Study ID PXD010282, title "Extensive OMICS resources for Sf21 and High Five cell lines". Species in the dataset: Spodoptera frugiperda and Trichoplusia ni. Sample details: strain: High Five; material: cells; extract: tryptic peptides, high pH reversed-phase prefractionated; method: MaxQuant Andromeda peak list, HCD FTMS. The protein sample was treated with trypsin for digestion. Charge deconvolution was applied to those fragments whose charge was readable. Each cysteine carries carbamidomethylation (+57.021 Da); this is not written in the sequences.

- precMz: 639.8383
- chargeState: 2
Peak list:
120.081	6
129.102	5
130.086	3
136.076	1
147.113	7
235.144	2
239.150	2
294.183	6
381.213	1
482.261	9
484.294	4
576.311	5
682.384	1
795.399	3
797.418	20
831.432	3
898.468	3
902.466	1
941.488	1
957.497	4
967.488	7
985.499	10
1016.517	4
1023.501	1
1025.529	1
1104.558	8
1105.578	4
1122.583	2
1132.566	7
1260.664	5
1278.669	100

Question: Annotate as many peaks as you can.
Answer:
ion	m/z
y1+	147.113
y2+	294.183
y3+	381.213
y4+	482.261
y7+	795.399
y9+	1023.501
b4+	484.294
b6+	682.384
b7+	797.418
b8+	898.468
b9+	985.499
b10+	1132.566
y1-H2O+	129.102
y1-NH3+	130.086
b2-NH3+	239.150
b9-H2O+	967.488
a9+	957.497
precursor+	1278.669
imm. F	120.081

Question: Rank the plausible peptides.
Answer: VRVEPTDTSFK - 99%